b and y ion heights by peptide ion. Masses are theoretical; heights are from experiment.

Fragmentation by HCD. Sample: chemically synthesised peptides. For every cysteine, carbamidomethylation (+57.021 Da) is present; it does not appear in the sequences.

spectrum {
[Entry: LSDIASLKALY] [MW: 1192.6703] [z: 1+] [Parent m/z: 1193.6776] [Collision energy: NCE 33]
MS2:
201.123 [9] [b(2)]
295.165 [4] [y(2)]
316.150 [39] [b(3)]
366.202 [2] [y(3)]
429.234 [13] [b(4)]
494.297 [44] [y(4)]
500.271 [19] [b(5)]
587.304 [33] [b(6)]
607.381 [11] [y(5)]
694.413 [10] [y(6)]
700.388 [19] [b(7)]
765.451 [3] [y(7)]
828.483 [11] [b(8)]
899.520 [100] [b(9)]
1012.604 [37] [b(10)]
}

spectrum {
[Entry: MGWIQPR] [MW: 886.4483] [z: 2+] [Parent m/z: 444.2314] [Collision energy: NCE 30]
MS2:
175.119 [9] [y(1)]
189.069 [11] [b(2)]
272.172 [30] [y(2)]
350.200 [2] [y(5)(2+)]
375.149 [17] [b(3)]
400.230 [32] [y(3)]
488.233 [1] [b(4)]
513.314 [70] [y(4)]
699.394 [31] [y(5)]
756.415 [100] [y(6)]
}

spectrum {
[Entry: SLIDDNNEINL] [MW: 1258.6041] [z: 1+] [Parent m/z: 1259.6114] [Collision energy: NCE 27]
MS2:
201.123 [11] [b(2)]
429.234 [6] [b(4)]
544.261 [10] [b(5)]
602.314 [5] [y(5)]
658.304 [11] [b(6)]
772.347 [24] [b(7)]
901.390 [100] [b(8)]
1014.474 [36] [b(9)]
1128.517 [9] [b(10)]
}

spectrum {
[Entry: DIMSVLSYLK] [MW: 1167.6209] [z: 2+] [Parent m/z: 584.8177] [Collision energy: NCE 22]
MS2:
147.113 [7] [y(1)]
229.118 [78] [b(2)]
260.197 [3] [y(2)]
360.159 [17] [b(3)]
423.260 [6] [y(3)]
447.191 [8] [b(4)]
470.762 [38] [y(8)(2+)]
510.292 [21] [y(4)]
546.259 [5] [b(5)]
623.376 [33] [y(5)]
659.343 [4] [b(6)]
722.445 [18] [y(6)]
746.375 [2] [b(7)]
809.477 [65] [y(7)]
940.517 [100] [y(8)]
1022.523 [1] [b(9)]
}

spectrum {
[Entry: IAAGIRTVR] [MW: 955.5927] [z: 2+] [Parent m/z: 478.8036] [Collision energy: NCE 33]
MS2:
175.119 [100] [y(1)]
185.128 [54] [b(2)]
256.166 [6] [b(3)]
266.172 [3] [y(4)(2+)]
274.187 [7] [y(2)]
313.187 [9] [b(4)]
322.714 [3] [y(5)(2+)]
351.224 [5] [y(6)(2+)]
375.235 [11] [y(3)]
386.743 [14] [y(7)(2+)]
422.262 [41] [y(8)(2+)]
531.336 [5] [y(4)]
582.372 [5] [b(6)]
683.420 [11] [b(7)]
701.442 [7] [y(6)]
772.479 [17] [y(7)]
782.488 [26] [b(8)]
843.516 [14] [y(8)]
}

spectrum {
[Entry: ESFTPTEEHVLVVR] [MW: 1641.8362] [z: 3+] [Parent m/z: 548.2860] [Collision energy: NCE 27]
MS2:
175.119 [2] [y(1)]
217.082 [3] [b(2)]
274.187 [1] [y(2)]
373.256 [1] [y(3)]
486.340 [5] [y(4)]
490.780 [2] [y(8)(2+)]
541.304 [9] [y(9)(2+)]
585.408 [3] [y(5)]
589.830 [100] [y(10)(2+)]
640.354 [17] [y(11)(2+)]
713.888 [5] [y(12)(2+)]
722.467 [4] [y(6)]
851.510 [2] [y(7)]
980.552 [2] [y(8)]
1081.600 [1] [y(9)]
}

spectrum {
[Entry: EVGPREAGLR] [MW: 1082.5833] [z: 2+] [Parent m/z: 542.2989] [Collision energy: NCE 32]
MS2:
175.119 [40] [y(1)]
229.118 [6] [b(2)]
288.203 [1] [y(2)]
345.224 [6] [y(3)]
399.733 [5] [y(7)(2+)]
416.262 [21] [y(4)]
428.243 [9] [y(8)(2+)]
477.778 [100] [y(9)(2+)]
545.304 [14] [y(5)]
668.336 [8] [b(6)]
739.373 [2] [b(7)]
796.395 [9] [b(8)]
909.479 [21] [b(9)]
}